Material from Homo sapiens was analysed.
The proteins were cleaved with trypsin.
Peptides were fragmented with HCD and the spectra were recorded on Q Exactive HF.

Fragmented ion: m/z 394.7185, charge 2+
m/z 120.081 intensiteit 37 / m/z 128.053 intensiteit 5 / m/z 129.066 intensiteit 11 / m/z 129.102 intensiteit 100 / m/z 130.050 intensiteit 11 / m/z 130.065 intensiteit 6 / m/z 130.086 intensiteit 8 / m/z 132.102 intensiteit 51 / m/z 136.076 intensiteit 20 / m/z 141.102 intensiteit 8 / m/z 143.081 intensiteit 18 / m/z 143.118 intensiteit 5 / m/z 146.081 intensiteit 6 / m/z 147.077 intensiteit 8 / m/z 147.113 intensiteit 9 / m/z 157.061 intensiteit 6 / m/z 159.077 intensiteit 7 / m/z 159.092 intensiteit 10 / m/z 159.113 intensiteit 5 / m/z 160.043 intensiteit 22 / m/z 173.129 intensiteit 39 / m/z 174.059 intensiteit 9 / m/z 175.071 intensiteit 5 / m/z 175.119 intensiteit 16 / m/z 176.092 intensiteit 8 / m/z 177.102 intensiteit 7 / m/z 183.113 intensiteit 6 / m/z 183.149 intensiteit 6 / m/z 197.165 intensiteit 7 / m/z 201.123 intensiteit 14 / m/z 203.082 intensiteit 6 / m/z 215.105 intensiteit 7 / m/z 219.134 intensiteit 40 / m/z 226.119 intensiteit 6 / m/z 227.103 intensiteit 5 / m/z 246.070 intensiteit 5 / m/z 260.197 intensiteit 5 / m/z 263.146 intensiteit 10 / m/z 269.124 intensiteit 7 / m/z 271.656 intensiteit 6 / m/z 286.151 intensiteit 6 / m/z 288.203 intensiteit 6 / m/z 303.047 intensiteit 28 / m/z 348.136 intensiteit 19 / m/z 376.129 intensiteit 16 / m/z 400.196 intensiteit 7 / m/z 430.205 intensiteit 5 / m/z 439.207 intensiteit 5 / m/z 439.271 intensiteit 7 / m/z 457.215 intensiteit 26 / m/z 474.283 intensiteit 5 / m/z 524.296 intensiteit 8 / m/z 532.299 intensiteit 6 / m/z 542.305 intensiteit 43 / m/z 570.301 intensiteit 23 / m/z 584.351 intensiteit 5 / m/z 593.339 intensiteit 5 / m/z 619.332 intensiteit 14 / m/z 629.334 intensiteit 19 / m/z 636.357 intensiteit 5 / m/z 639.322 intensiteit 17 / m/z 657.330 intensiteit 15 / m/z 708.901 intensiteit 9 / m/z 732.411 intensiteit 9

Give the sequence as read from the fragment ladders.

With m/z 394.7185 and charge 2+, the precursor has a neutral mass of 787.422 Da.

The b series goes from the N-terminus, and its starting value is a proton (1.007):
b2 286.151: +285.144 = a gap, perhaps E + R, or V + W
b3 400.196: +114.045 = N
b4 457.215: +57.019 = G
b5 570.301: +113.086 = L/I
b6 657.330: +87.029 = S
Gap from the last b ion to MH+ - H2O: 113.09 = L/I

Together the steps give [285.144 Da]NGLSL, with each open stretch written as its mass. L is written for L/I.

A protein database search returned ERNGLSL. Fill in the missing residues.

The gap of 285.144 is ER, calculated 285.144.
Whole peptide: calculated 787.419 Da, measured 787.422.

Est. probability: 0.95
Interpreted peaks: 132.10 is y1+, 201.12 is y2-H2O+, 219.13 is y2+, 269.12 is b2-NH3+, 286.15 is b2+, 400.20 is b3+, 439.21 is b4-H2O+, 457.22 is b4+, 542.31 is a5+, 570.30 is b5+, 629.33 is a6+, 639.32 is b6-H2O+, 657.33 is b6+